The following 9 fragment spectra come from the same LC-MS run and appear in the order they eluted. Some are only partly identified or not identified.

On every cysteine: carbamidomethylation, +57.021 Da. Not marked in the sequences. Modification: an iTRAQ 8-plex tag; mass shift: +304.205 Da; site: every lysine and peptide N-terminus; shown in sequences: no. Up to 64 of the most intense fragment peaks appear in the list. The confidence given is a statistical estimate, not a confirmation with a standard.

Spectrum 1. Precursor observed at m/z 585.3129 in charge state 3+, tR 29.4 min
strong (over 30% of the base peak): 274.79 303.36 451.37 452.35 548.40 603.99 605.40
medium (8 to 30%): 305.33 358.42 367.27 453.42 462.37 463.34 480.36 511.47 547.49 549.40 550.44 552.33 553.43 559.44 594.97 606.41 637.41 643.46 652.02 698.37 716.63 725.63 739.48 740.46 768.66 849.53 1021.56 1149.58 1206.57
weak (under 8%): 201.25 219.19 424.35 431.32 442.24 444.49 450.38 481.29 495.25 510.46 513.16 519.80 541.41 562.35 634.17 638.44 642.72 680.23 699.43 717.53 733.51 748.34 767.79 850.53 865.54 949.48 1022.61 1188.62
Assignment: FQGPDN(+0.98)GQGPK (strong)
Mass error: -5.0 ppm
Bond coverage: 7 of 10
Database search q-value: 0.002
From protein: Thioredoxin-like protein 1 (Txnl1, Q920J4)
Annotated peaks: 548.40 = y2, 605.40 = y3, 452.35 = b1, 603.99 = b9++, 451.37 = y1, 274.79 = y2++, 303.36 = y3++, 552.33 = a2, 594.97 = b9-H2O++, 637.41 = b3, 652.02 = y10++, 849.53 = b5, 549.40 = y2 isotope, 1149.58 = b8, 606.41 = y3 isotope, 559.44 = y8++, 1021.56 = b7, 1206.57 = b9, 367.27 = y4++, 511.47 = b7++, 424.35 = a1, 562.35 = b2-H2O, 1188.62 = b9-H2O, 733.51 = y4, 1022.61 = b7 isotope, 850.53 = b5 isotope, 638.44 = b3 isotope

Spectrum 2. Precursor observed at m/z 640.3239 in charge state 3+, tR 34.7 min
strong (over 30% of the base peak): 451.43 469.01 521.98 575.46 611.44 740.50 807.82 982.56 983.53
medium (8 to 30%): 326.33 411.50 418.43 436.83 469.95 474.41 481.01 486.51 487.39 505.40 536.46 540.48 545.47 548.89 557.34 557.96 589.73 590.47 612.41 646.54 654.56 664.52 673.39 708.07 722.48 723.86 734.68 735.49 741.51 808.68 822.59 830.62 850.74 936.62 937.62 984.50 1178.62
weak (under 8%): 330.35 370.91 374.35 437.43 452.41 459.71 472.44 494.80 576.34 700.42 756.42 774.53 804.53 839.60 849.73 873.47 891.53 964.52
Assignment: LSDDSCPVECK as its M+1 isotope (very strong)
Bond coverage: 9 of 10
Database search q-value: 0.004
Annotated peaks: 982.56 = b6, 469.01 = y5++, 611.44 = y2, 740.50 = y3, 983.53 = b6 isotope, 451.43 = y1, 936.62 = y5, 418.43 = b1, 741.51 = y3 isotope, 612.41 = y2 isotope, 654.56 = b9++, 548.89 = y6++, 735.49 = b4, 505.40 = b2, 937.62 = y5 isotope, 734.68 = b10++, 722.48 = y3-H2O, 822.59 = b5, 1178.62 = b8, 964.52 = b6-H2O, 839.60 = y4, 804.53 = b5-H2O, 370.91 = y3++, 452.41 = y1 isotope

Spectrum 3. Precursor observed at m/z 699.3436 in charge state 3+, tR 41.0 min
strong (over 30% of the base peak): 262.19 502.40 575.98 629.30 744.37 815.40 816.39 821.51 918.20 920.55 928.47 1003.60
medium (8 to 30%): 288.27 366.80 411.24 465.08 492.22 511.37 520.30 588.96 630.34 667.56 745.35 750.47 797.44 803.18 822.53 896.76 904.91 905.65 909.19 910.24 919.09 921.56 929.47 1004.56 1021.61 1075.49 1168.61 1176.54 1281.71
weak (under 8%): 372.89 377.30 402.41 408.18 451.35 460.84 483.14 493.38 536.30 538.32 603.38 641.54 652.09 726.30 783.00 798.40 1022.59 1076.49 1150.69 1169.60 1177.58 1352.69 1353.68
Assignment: SQTEAVTFLAN(+0.98)HDDSR (very strong)
Mass error: -1.7 ppm
Bond coverage: 12 of 15
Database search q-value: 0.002
From protein: DNA polymerase delta interacting protein 2 (Poldip2, A0A8I6A984)
Annotated peaks: 918.20 = b14++, 815.40 = y7, 744.37 = y6, 262.19 = y2, 629.30 = y5, 1003.60 = b7-H2O, 821.51 = b5, 575.98 = b8-H2O++, 928.47 = y8, 920.55 = b6, 816.39 = y7 isotope, 745.35 = y6 isotope, 750.47 = b4, 909.19 = b14-H2O++, 511.37 = b7++, 803.18 = b12++, 1176.54 = y10, 1075.49 = y9, 1021.61 = b7, 929.47 = y8 isotope, 630.34 = y5 isotope, 822.53 = b5 isotope, 921.56 = b6 isotope, 465.08 = y8++, 797.44 = y7-H2O, 492.22 = y4, 1168.61 = b8, 588.96 = y10++, 1281.71 = b9, 411.24 = b5++, 520.30 = b2, 460.84 = b6++, 726.30 = y6-H2O, 1352.69 = b10, 1177.58 = y10 isotope, 372.89 = y6++, 1169.60 = b8 isotope, 1076.49 = y9 isotope, 1022.59 = b7 isotope, 1150.69 = b8-H2O, 641.54 = b9++, 377.30 = y3, 603.38 = b3-H2O, 408.18 = y7++, 538.32 = y9++, 1353.68 = b10 isotope

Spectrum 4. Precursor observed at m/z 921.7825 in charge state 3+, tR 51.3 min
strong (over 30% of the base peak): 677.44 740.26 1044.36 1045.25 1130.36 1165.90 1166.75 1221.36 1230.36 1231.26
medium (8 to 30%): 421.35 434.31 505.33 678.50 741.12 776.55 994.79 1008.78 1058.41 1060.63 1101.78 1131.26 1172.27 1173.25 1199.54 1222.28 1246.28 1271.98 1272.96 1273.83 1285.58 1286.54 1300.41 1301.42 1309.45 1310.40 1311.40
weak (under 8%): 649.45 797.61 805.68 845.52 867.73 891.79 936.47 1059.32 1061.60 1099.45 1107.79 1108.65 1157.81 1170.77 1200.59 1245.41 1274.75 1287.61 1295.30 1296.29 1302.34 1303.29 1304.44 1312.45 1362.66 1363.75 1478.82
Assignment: EAGDVCYADVYRD(-18.01)GTGVVEFVR (weak); else EAGDVCYADVYRDGT(-18.01)GVVEFVR (weak)
The peaks do not settle the modification site.
Annotated peaks under the best match: 740.26 = y13++, 1044.36 = y18++, 1165.90 = y21++, 677.44 = b4, 1130.36 = y20++, 1285.58 = b9, 1172.27 = b19++, 434.31 = b1, 1058.41 = b17++, 1286.54 = b9 isotope, 421.35 = y3, 1060.63 = y10, 678.50 = b4 isotope, 505.33 = b2, 776.55 = b5, 1008.78 = b16++, 994.79 = y17++, 1101.78 = y19++, 936.47 = b6, 1107.79 = b18++, 649.45 = y5, 1170.77 = b8, 805.68 = y7, 1295.30 = b21++, 1099.45 = b7, 1478.82 = y13, 1061.60 = y10 isotope, 797.61 = y14++

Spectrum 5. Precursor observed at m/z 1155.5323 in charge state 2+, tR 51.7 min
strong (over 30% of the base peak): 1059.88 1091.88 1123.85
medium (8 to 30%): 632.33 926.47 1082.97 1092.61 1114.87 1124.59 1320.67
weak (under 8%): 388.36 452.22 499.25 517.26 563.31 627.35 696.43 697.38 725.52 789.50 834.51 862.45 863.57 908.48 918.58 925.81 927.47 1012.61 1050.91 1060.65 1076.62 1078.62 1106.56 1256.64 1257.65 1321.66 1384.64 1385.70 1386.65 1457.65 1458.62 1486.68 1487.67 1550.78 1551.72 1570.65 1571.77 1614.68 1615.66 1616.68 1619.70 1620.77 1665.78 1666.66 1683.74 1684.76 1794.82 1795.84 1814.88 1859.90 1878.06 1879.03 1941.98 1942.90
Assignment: M(+15.99)EDTEPFSAELLSAM(+31.99)MR (very weak); else M(+15.99)EDTEPFSAELLSAMM(+31.99)R (very weak)
The peaks do not settle the modification site.
Annotated peaks under the best match: 926.47 = b5, 1385.70 = y12 isotope, 696.43 = b3, 1384.64 = y12, 1615.66 = y14 isotope, 1614.68 = y14, 1683.74 = b12, 1457.65 = b10, 927.47 = b5 isotope, 563.31 = b2-H2O, 1684.76 = b12 isotope, 697.38 = b3 isotope, 1458.62 = b10 isotope

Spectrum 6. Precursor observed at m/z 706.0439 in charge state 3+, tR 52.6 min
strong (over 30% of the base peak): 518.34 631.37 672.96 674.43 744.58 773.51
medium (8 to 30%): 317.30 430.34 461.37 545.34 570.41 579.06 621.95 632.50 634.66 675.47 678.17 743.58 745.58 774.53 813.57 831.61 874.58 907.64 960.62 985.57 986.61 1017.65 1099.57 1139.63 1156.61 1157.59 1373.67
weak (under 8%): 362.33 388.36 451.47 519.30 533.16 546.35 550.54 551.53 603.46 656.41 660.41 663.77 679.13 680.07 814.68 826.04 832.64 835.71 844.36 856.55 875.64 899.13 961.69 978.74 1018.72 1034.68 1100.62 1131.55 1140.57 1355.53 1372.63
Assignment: GVGIISEGNE(-18.01)TVEDIAAR (strong); else GVGIISEGNET(-18.01)VEDIAAR (very weak)
The peaks do not settle the modification site.
Mass error: -0.8 ppm
Bond coverage: 15 of 17
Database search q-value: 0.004
Annotated peaks under the best match: 631.37 = b4, 744.58 = b5, 674.43 = y6, 773.51 = y7, 518.34 = b3, 985.57 = y9, 632.50 = b4 isotope, 831.61 = b6, 545.34 = y5, 960.62 = b7, 745.58 = b5 isotope, 1156.61 = y11, 874.58 = y8, 430.34 = y4, 1017.65 = b8, 579.06 = y11++, 813.57 = b6-H2O, 461.37 = b2, 774.53 = y7 isotope, 675.47 = y6 isotope, 621.95 = b10++, 1099.57 = y10, 1139.63 = y11-NH3, 317.30 = y3, 986.61 = y9 isotope, 743.58 = y14++, 1140.57 = y11-NH3 isotope, 603.46 = a4, 1372.63 = y13, 832.64 = b6 isotope, 550.54 = y10++, 519.30 = b3 isotope, 856.55 = y8-H2O, 362.33 = b1, 1100.62 = y10 isotope, 656.41 = y6-H2O, 875.64 = y8 isotope, 961.69 = b7 isotope, 1131.55 = b9, 1018.72 = b8 isotope, 546.35 = y5 isotope, 814.68 = b6-H2O isotope

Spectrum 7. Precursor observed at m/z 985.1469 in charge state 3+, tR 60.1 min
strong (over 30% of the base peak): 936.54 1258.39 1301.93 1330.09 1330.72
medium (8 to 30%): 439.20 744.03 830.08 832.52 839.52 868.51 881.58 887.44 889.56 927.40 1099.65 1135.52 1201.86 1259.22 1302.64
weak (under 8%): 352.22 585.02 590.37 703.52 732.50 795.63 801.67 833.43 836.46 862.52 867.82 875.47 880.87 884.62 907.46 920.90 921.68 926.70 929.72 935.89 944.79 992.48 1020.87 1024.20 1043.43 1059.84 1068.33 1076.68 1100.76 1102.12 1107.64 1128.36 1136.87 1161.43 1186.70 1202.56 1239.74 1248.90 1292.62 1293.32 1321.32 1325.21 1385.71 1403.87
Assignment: GVEIEGPLSAQTNW(+31.99)DIAHM(+15.99)ISGFE (moderate); else GVEIEGPLSAQTNW(+31.99)DIAH(+15.99)MISGFE (very weak)
The peaks do not settle the modification site.
From protein: Proteasome subunit beta type-4 (Psmb4, P34067)
Annotated peaks under the best match: 1258.39 = b20++, 1301.93 = b21++, 1330.09 = b22++, 1099.65 = b8, 1135.52 = y10, 832.52 = b5, 1201.86 = b19++, 744.03 = b12++, 889.56 = b6, 439.20 = y4, 836.46 = y7, 907.46 = y8, 703.52 = b4, 1403.87 = b23++, 1385.71 = b11, 1100.76 = b8 isotope, 1128.36 = b18++, 352.22 = y3, 590.37 = b3, 884.62 = y15++, 1239.74 = b10-H2O, 1186.70 = b9

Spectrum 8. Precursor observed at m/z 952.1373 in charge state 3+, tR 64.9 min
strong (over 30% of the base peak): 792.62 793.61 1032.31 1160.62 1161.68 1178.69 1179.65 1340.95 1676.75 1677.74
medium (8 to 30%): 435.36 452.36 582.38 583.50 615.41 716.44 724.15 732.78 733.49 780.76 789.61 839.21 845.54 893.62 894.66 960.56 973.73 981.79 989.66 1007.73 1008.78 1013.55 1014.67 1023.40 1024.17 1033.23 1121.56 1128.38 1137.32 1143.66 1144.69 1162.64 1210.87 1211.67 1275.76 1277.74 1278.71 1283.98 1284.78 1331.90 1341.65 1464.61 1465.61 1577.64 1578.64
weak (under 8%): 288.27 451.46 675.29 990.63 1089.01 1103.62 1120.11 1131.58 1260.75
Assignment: FYTEDGNW(+31.99)DLVGNNTPIFFIR (strong)
Mass error: -0.6 ppm
Bond coverage: 18 of 20
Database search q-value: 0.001
Annotated peaks: 1032.31 = b15++, 792.62 = y6, 1178.69 = y10, 1179.65 = y10 isotope, 1340.95 = b20++, 1676.75 = b11, 793.61 = y6 isotope, 1161.68 = y10-NH3, 1677.74 = b11 isotope, 893.62 = y7, 1210.87 = b18++, 582.38 = y4, 1577.64 = b10, 789.61 = b10++, 1464.61 = b9, 435.36 = y3, 839.21 = b11++, 452.36 = b1, 615.41 = b2, 1578.64 = b10 isotope, 981.79 = b14++, 1137.32 = b17++, 1162.64 = y10-NH3 isotope, 894.66 = y7 isotope, 845.54 = b4, 1007.73 = y8, 960.56 = b5, 1465.61 = b9 isotope, 1331.90 = b20-H2O++, 1121.56 = y9, 1008.78 = y8 isotope, 989.66 = y8-H2O, 583.50 = y4 isotope, 1277.74 = y11, 1278.71 = y11 isotope, 716.44 = b3, 1131.58 = b7, 1260.75 = y11-NH3, 675.29 = b8++, 288.27 = y2

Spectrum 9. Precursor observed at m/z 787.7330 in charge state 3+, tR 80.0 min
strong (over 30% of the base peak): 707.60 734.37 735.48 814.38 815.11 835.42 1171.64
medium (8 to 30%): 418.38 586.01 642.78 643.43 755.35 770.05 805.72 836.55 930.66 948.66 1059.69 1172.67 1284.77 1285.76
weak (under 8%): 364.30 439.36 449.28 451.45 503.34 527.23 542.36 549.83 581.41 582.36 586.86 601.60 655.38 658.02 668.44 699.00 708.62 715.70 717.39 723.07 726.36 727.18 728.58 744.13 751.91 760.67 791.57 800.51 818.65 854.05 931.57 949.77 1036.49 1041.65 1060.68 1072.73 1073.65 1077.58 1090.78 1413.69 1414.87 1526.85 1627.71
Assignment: LYSSSDDVIELTPSNFNR (very strong)
Mass error: -1.3 ppm
Bond coverage: 9 of 17
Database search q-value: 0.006
From protein: Protein disulfide-isomerase A6 (Pdia6, Q63081)
Annotated peaks: 734.37 = y6, 835.42 = y7, 814.38 = b12++, 735.48 = y6 isotope, 707.60 = b10++, 1171.64 = b8, 836.55 = y7 isotope, 930.66 = y8-H2O, 1172.67 = b8 isotope, 1284.77 = b9, 948.66 = y8, 642.78 = b9++, 755.35 = b4 or b11-H2O++, 805.72 = b12-H2O++, 1285.76 = b9 isotope, 418.38 = b1, 581.41 = b2, 949.77 = y8 isotope, 1526.85 = b11, 668.44 = b3, 1077.58 = y9, 717.39 = y6-NH3, 1413.69 = b10, 760.67 = y13++, 854.05 = b13-H2O++

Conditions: Sample species: Rattus rattus. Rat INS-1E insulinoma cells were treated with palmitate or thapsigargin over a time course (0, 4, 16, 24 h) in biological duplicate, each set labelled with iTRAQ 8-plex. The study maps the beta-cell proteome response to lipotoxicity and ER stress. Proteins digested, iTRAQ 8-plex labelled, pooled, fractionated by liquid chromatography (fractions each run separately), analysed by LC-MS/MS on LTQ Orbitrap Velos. Sample conditions: material: INS-1E insulinoma cells; strain: INS-1E. Proteins were subjected to digestion with trypsin. Note that the data were acquired on LTQ Orbitrap Velos with CID fragmentation. The fragment scans are low resolution (about ±0.5 m/z).